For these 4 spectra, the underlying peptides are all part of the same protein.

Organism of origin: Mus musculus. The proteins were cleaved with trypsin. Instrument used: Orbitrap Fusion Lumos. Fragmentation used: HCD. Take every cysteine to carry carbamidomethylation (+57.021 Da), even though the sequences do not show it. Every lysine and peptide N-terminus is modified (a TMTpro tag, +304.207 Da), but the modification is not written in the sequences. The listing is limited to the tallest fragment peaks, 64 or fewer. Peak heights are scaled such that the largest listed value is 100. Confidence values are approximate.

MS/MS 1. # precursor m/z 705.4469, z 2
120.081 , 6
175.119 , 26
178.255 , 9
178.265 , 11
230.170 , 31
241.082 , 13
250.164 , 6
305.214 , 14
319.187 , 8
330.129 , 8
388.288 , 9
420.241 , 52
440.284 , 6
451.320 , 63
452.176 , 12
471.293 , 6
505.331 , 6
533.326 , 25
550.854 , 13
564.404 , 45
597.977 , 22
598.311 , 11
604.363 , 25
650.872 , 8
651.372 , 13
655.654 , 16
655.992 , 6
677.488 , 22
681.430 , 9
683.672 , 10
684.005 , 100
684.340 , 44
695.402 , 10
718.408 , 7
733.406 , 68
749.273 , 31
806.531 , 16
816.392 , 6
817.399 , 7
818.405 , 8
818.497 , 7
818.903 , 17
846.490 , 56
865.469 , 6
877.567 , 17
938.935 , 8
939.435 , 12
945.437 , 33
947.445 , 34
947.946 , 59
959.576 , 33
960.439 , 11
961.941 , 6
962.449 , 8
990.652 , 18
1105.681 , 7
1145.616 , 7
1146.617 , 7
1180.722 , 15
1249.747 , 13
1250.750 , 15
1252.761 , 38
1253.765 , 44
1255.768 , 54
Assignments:
m/z 451.320: y1
m/z 564.404: y2
m/z 677.488: y3
m/z 806.531: y4
m/z 877.567: y5
m/z 990.652: y6
m/z 420.241: b1
m/z 533.326: b2
m/z 604.363: b3
m/z 733.406: b4
m/z 846.490: b5
m/z 959.576: b6
m/z 505.331: a2
m/z 818.497: a5
m/z 305.214: whole tag
ID: DIAEIIK
Confidence: confident, 99%

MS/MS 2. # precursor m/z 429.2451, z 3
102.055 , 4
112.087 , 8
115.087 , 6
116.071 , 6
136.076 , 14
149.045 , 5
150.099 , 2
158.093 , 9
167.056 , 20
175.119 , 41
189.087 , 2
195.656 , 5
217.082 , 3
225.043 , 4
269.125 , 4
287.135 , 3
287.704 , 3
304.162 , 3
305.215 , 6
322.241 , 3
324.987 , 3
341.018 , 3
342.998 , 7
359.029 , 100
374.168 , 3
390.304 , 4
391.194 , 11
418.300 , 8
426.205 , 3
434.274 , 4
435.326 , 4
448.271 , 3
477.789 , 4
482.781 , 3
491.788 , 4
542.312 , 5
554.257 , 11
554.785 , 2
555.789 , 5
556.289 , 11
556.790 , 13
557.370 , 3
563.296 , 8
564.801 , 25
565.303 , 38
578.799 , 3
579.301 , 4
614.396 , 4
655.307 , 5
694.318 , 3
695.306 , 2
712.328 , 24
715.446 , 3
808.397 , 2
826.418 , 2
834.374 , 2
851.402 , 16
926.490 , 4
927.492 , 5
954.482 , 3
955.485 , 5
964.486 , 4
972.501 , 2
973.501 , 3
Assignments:
m/z 175.119: y1
m/z 304.162: y2
m/z 391.194: y3
m/z 554.257: y4
m/z 655.307: y5
m/z 712.328: y6
m/z 418.300: b1
m/z 287.704: b2²⁺
m/z 448.271: b5²⁺
m/z 491.788: b6²⁺
m/z 158.093: y1-NH3
m/z 287.135: y2-NH3
m/z 374.168: y3-NH3
m/z 694.318: y6-H2O
m/z 695.306: y6-NH3
m/z 851.402: y7-NH3
m/z 426.205: y7-NH3²⁺
m/z 557.370: b2-NH3
m/z 614.396: b3-NH3
m/z 715.446: b4-NH3
m/z 482.781: b6-H2O²⁺
m/z 390.304: a1
m/z 102.055: immonium E
m/z 112.087: immonium R-NH3
m/z 136.076: immonium Y
m/z 305.215: whole tag
ID: IRGTYSER
Confidence: confident, 99%

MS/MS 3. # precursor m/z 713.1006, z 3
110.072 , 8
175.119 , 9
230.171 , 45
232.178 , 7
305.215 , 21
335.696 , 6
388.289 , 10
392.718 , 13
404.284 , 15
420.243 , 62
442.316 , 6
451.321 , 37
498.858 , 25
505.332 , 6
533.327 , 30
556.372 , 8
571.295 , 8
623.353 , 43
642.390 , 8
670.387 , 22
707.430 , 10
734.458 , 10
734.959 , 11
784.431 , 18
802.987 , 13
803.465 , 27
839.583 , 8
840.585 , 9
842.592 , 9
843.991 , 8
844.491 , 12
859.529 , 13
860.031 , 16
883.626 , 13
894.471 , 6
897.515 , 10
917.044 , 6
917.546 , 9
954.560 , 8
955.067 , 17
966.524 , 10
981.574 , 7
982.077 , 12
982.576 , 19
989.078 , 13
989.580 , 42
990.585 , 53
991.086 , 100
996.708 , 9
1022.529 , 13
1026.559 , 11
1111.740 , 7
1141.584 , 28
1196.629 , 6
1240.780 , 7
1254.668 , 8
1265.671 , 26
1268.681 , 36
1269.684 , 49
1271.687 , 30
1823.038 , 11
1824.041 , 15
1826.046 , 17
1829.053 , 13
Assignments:
m/z 451.321: y1
m/z 883.626: y2
m/z 442.316: y2²⁺
m/z 996.708: y3
m/z 498.858: y3²⁺
m/z 1111.740: y4
m/z 556.372: y4²⁺
m/z 1240.780: y5
m/z 734.458: y7²⁺
m/z 802.987: y8²⁺
m/z 859.529: y9²⁺
m/z 420.243: b1
m/z 533.327: b2
m/z 670.387: b3
m/z 335.696: b3²⁺
m/z 784.431: b4
m/z 392.718: b4²⁺
m/z 897.515: b5
m/z 1026.559: b6
m/z 1141.584: b7
m/z 571.295: b7²⁺
m/z 1254.668: b8
m/z 843.991: b9²⁺
m/z 505.332: a2
m/z 642.390: a3
m/z 707.430: precursor-NH3³⁺
m/z 110.072: immonium H
m/z 305.215: whole tag
m/z 734.959: y7²⁺ isotope
m/z 844.491: b9²⁺ isotope
m/z 860.031: y9²⁺ isotope
ID: DIHNLEDIKK
Confidence: confident, 99%
Likely co-fragmented peptide: VQGVDYLATR/2 at m/z 713.41, with y1 175.119, y5 623.353, b5 803.465, y8 894.471, b6 966.524, y9 1022.529

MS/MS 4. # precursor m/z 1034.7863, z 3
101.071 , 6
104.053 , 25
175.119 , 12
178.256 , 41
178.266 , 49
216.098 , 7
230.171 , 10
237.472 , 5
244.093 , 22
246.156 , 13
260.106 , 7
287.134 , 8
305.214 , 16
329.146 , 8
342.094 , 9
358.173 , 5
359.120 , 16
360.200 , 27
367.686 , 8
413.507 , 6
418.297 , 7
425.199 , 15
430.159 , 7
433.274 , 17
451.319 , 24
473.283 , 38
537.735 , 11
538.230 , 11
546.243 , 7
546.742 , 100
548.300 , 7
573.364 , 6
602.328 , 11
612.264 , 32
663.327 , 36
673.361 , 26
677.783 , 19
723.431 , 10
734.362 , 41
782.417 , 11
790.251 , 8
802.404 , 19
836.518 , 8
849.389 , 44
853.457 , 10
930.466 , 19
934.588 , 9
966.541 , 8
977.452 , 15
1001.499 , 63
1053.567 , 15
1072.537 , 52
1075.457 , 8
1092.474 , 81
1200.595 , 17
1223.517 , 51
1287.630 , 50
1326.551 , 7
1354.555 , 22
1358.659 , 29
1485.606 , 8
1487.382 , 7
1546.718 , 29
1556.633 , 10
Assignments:
m/z 175.119: y1
m/z 246.156: y2
m/z 360.200: y3
m/z 473.283: y4
m/z 602.328: y5
m/z 673.361: y6
m/z 802.404: y7
m/z 930.466: y8
m/z 1001.499: y9
m/z 1072.537: y10
m/z 1200.595: y11
m/z 1287.630: y12
m/z 1358.659: y13
m/z 1546.718: y15
m/z 433.274: b1
m/z 548.300: b2
m/z 663.327: b3
m/z 734.362: b4
m/z 849.389: b5
m/z 977.452: b6
m/z 1092.474: b7
m/z 1223.517: b8
m/z 1354.555: b9
m/z 1485.606: b10
m/z 1556.633: b11
m/z 1326.551: y25-H2O²⁺
m/z 1075.457: b7-NH3
m/z 216.098: int SQ
m/z 244.093: int DQ
m/z 260.106: int MAG
m/z 287.134: int ASQ
m/z 329.146: int AQE
m/z 358.173: int ASQA
m/z 359.120: int DQD
m/z 430.159: int DADQ
m/z 101.071: immonium Q
m/z 104.053: immonium M
m/z 305.214: whole tag
ID: QDDADQDMMMAGMASQAAQEAELNAR
Confidence: probable, 90%
Likely co-fragmented peptide: IGCFALSEPGNGSDAGAASTTAREEGDSWVLNGTK/4 at m/z 1034.27, with y1 451.319, y4 723.431, b4 782.417, y5 836.518, b5 853.457, b6 966.541, b7 1053.567

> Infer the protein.
Laminin subunit gamma-1 (Lamc1, P02468).